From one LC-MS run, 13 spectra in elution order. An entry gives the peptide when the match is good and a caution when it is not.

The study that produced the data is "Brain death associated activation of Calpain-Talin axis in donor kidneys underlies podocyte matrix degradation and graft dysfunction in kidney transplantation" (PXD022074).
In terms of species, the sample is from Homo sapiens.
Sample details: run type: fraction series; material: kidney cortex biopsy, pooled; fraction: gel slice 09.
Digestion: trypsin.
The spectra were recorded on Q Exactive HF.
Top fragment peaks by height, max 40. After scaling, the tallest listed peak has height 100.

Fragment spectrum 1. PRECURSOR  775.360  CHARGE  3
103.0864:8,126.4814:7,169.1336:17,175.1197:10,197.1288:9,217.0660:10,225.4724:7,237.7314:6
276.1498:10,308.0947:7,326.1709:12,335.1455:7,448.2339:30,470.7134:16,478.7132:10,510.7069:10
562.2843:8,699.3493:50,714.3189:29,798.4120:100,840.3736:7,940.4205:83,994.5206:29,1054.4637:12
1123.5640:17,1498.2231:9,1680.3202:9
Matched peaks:
internal-VP-CO 169.1336
y1 175.1197
internal-VP 197.1288
internal-EVP 326.1709
b8²⁺ 448.2339
y8²⁺ 470.7134
b10²⁺ 562.2843
b6 699.3493
y6 714.3189
b7 798.4120
y8 940.4205
b9 994.5206
y9 1054.4637
b10 1123.5640
Ranked matches: {"N(deam)GQRLEVPVEM(ox)NPEGYMTSR": "80%"}

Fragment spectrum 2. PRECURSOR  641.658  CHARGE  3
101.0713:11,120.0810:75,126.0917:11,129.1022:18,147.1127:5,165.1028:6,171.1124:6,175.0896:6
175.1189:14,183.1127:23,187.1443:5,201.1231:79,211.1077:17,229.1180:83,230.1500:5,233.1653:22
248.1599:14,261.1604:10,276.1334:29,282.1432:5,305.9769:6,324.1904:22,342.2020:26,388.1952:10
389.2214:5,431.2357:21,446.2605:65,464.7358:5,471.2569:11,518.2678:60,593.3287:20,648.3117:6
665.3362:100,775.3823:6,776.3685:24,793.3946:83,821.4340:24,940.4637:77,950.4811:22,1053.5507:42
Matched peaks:
immonium F 120.0810
y1-H2O 129.1022
y1 147.1127
b1 171.1124
y2-H2O 230.1500
y2 248.1599
y4 446.2605
y5 593.3287
y7 821.4340
y8 950.4811
Ranked matches: {"(ac)-KDEKTDTLEDLFPTTK": "30%"}

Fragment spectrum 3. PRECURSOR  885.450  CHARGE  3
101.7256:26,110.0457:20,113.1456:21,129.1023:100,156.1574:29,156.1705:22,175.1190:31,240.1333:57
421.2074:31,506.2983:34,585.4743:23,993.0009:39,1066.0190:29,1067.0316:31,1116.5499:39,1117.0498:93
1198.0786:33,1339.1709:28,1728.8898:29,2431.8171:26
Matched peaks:
y1 175.1190
b2-H2O 240.1333
b3 421.2074
y8²⁺ 506.2983
y17²⁺ 1066.0190
y18²⁺ 1116.5499
y18²⁺ iso1 1117.0498
y19²⁺ 1198.0786
Ranked matches: {"EKYTFEEIQQETDIPERELVR via the M+2 peak": "90%"}

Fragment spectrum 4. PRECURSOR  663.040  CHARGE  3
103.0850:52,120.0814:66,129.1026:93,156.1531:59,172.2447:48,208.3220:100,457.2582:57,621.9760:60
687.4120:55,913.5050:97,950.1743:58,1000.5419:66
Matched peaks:
immonium F 120.0814
y8²⁺ 457.2582
y6 687.4120
y8 913.5050
y9 1000.5419
Ranked matches: {"AKLGMPQFLSPEAQSLLR via the M+1 peak": "60%"}

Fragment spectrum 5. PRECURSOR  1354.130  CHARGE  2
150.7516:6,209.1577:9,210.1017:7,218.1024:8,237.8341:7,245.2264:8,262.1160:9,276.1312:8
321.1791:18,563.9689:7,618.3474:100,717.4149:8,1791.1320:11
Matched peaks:
b2 262.1160
y3 321.1791
y6 618.3474
y7 717.4149
Ranked matches: {"NFSSISAALEDSQSSFSAC(cam)VPSLSSK via the M+1 peak": "50%", "N(deam)FSSISAALEDSQSSFSAC(cam)VPSLSSK": "5%"}
The 1 Da shift has two readings: isotope or deamidation.

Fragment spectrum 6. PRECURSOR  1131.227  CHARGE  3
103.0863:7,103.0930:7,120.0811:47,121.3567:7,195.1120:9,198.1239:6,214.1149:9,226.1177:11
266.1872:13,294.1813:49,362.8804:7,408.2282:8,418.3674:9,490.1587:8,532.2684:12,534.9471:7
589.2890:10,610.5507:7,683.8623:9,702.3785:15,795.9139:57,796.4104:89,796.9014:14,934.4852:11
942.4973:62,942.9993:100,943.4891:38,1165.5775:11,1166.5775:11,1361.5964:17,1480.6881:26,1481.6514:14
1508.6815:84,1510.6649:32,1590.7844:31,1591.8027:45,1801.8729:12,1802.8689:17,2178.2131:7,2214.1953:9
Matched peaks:
immonium F 120.0811
internal-PPV 294.1813
y5 532.2684
y6 589.2890
y7 702.3785
y15²⁺ 795.9139
y15²⁺ iso1 796.4104
y18²⁺ 942.4973
y18²⁺ iso1 942.9993
y11 1165.5775
y11 iso1 1166.5775
b12 1361.5964
a13 1480.6881
b13 1508.6815
y15 1590.7844
b16 1801.8729
b16 iso1 1802.8689
Ranked matches: {"C(cam)LQ(-nh3)SGTLFRDEAFPPVPQSLGYKDLGPNSSK": "35%"}

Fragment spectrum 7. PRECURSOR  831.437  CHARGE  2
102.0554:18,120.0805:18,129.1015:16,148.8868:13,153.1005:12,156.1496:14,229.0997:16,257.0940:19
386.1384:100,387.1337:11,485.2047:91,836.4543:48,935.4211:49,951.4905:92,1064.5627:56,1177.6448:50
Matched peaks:
immonium E 102.0554
a2 229.0997
b2 257.0940
b3 386.1384
b4 485.2047
y6 836.4543
y7 951.4905
y8 1064.5627
y9 1177.6448
Ranked matches: {"C(pyrocam)IEVLIDKQYIER": "75%"}

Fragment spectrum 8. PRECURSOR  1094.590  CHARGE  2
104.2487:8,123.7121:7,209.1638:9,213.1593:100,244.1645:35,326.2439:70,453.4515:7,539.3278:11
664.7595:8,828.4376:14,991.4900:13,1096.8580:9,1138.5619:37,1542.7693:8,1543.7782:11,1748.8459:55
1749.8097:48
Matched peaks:
b2 213.1593
b3 326.2439
y5 539.3278
y8 828.4376
y9 991.4900
y10 1138.5619
b14-H2O 1543.7782
y16 1748.8459
Ranked matches: {"VLLIPDNANVFYAMSPVAPR via the M+1 peak": "85%"}

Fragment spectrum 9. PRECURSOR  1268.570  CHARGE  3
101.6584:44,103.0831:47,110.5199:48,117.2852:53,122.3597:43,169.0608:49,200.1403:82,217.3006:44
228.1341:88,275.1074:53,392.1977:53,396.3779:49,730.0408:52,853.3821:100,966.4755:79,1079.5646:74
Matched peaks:
a2 200.1403
b2 228.1341
y3 392.1977
y7 853.3821
y8 966.4755
y9 1079.5646
Ranked matches: {"NILPDEGEPTDEETTGDISDSM(ox)DFVLLNFAEMNK via the M+1 peak": "55%"}

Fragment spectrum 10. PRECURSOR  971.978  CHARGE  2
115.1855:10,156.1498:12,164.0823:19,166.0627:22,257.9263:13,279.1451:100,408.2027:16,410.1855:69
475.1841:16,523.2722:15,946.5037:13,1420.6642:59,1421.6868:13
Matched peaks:
b1 166.0627
b2 279.1451
b3 410.1855
internal-PDFD 475.1841
b4 523.2722
y8 946.5037
y12 1420.6642
Ranked matches: {"(fo)-HLMLPDFDLLEDIESK": "40%"}

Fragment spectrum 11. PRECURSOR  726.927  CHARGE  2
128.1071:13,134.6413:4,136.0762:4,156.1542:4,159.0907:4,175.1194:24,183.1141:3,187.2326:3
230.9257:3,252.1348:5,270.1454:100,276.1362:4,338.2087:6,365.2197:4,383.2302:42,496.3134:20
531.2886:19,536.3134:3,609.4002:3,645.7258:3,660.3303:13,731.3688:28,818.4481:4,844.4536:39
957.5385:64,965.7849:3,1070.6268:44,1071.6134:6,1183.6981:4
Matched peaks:
a1 128.1071
y1 175.1194
b2-H2O 252.1348
b2 270.1454
b3-H2O 365.2197
b3 383.2302
b4 496.3134
y5 531.2886
b5 609.4002
y6 660.3303
y7 731.3688
y8 844.4536
y9 957.5385
y10 1070.6268
y11 1183.6981
Ranked matches: {"(ac)-LNIIIIAEGAIDR": "80%"}

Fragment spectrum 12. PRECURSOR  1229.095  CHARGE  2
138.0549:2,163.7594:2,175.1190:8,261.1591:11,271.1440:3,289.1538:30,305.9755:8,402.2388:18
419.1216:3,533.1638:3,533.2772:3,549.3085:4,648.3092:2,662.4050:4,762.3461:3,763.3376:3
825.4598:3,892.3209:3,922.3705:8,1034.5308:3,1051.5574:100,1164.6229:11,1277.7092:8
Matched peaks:
y1 175.1190
a2 261.1591
b2-H2O 271.1440
b2 289.1538
b3 402.2388
internal-C(cam)EE 419.1216
internal-NC(cam)EE 533.1638
b4 533.2772
y4 549.3085
b5 648.3092
y5 662.4050
b6 762.3461
y6 825.4598
b7 922.3705
y8-NH3 1034.5308
y8 1051.5574
y9 1164.6229
y10 1277.7092
Ranked matches: {"(ac)-VFIMDNC(cam)EELIPEYLNFIR": "90%"}

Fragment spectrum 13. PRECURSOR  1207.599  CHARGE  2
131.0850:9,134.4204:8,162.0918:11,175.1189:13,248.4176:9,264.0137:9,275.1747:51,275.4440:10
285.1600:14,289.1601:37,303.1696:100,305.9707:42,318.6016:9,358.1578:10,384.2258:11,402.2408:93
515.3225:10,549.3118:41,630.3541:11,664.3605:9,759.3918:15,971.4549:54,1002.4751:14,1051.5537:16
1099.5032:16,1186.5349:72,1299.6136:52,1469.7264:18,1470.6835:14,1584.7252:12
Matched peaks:
a1 162.0918
y1 175.1189
a2 275.1747
b2-H2O 285.1600
y2 289.1601
b2 303.1696
internal-LDE 358.1578
b3-H2O 384.2258
b3 402.2408
b4 515.3225
y4 549.3118
b5 630.3541
b6 759.3918
y8 971.4549
b9 1002.4751
y9 1099.5032
y10 1186.5349
y11 1299.6136
y13 1469.7264
Ranked matches: {"(ac)-FLVLDEADGLLSQGYSDFINR": "85%"}